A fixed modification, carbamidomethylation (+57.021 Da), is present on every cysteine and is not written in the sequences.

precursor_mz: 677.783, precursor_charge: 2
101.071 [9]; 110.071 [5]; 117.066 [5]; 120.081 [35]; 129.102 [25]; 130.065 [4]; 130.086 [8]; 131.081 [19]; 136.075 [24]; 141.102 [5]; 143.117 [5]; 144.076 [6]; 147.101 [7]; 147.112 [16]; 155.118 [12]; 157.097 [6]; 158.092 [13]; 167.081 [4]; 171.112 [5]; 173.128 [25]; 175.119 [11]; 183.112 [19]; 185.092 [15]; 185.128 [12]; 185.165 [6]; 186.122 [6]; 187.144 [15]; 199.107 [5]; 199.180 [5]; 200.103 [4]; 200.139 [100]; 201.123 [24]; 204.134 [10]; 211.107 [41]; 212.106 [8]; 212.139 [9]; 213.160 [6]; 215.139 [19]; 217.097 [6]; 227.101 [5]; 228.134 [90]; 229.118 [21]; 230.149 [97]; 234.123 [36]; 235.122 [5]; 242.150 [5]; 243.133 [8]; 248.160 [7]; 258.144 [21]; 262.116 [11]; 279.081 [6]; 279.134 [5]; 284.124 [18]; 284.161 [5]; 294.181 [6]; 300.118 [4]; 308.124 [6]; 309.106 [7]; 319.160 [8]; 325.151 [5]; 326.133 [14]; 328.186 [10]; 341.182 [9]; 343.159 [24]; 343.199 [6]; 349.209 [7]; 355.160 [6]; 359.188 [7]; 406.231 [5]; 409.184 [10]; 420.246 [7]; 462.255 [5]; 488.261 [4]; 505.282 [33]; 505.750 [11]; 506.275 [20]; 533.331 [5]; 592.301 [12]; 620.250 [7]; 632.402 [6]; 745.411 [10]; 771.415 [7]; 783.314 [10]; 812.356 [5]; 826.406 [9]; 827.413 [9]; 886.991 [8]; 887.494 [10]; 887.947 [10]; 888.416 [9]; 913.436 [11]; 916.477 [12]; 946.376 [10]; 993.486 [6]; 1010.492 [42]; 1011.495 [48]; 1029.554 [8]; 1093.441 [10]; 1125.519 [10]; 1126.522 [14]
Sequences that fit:
1) NFFYYDGEDGK - 90%
Calculated mass: 1353.5513 Da | Matched intensity: 16% | Cleavages seen: 7 of 10 | Residues whose order the peaks leave open: N1-F2, D6-E8
Labelled peaks: y(1) at 147.112; y(2) at 204.134; y(3) at 319.160; y(6) at 620.250; y(7) at 783.314; y(8) at 946.376; y(9) at 1093.441; b(2) at 262.116; b(3) at 409.184; y(1)-H2O at 129.102; y(1)-NH3 at 130.086; y(2)-H2O at 186.122; a(2) at 234.123; imm. F at 120.081; imm. Y at 136.075
Probably co-isolated: NLDPSFSSPNFK (2+, m/z 676.83): b(2) at 228.134; y(2) at 294.181; b(3) at 343.159; y(7) at 826.406; y(8) at 913.436; y(9) at 1010.492; y(10) at 1125.519

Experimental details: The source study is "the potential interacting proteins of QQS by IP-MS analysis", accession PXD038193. Sample from Arabidopsis thaliana. Sample details: material: anthers; time: flower stage 12-15; genotype: QQS overexpression (35S:QQS-GFP); extract: anti-GFP immunoprecipitation. Proteolysis was carried out with trypsin. Note that the data were acquired on LTQ with HCD fragmentation.